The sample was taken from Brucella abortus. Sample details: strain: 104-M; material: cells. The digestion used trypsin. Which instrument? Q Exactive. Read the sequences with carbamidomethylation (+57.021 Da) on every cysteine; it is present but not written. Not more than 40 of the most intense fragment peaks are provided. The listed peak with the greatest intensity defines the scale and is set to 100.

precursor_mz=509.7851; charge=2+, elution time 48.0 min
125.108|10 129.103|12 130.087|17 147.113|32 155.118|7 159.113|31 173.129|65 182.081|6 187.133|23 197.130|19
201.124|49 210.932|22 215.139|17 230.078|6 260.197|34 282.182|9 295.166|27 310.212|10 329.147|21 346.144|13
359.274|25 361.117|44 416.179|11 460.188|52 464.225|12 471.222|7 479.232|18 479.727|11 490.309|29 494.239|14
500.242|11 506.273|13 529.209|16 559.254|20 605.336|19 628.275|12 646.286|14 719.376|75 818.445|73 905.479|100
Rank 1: LSVNDMVIK
Confidence in the match: 99%
Not ruled out: n/a
PTMs: none; Error: +2.7 ppm; Intensity explained: 65%; Bonds covered: 7 of 8; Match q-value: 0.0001; Organism: Brucella abortus; Precursor neutral mass: 1017.556 Da; Order not fixed by the main ion series: M6-V7
Marked peaks:
125.108|10 [?] 129.103|12 [y1-H2O] 130.087|17 [y1-NH3] 147.113|32 [y1] 155.118|7 [?] 159.113|31 [?] 173.129|65 [a2] 182.081|6 [?] 187.133|23 [?] 197.130|19 [?]
201.124|49 [b2] 210.932|22 [?] 215.139|17 [?] 230.078|6 [internal-ND] 260.197|34 [y2] 282.182|9 [b3-H2O] 295.166|27 [?] 310.212|10 [?] 329.147|21 [internal-VND] 346.144|13 [internal-DMV]
359.274|25 [?] 361.117|44 [internal-NDM] 416.179|11 [internal-SVND] 460.188|52 [internal-VNDM] 464.225|12 [?] 471.222|7 [?] 479.232|18 [?] 479.727|11 [?] 490.309|29 [y4] 494.239|14 [?]
500.242|11 [?] 506.273|13 [?] 529.209|16 [?] 559.254|20 [?] 605.336|19 [y5] 628.275|12 [?] 646.286|14 [?] 719.376|75 [y6] 818.445|73 [y7] 905.479|100 [y8]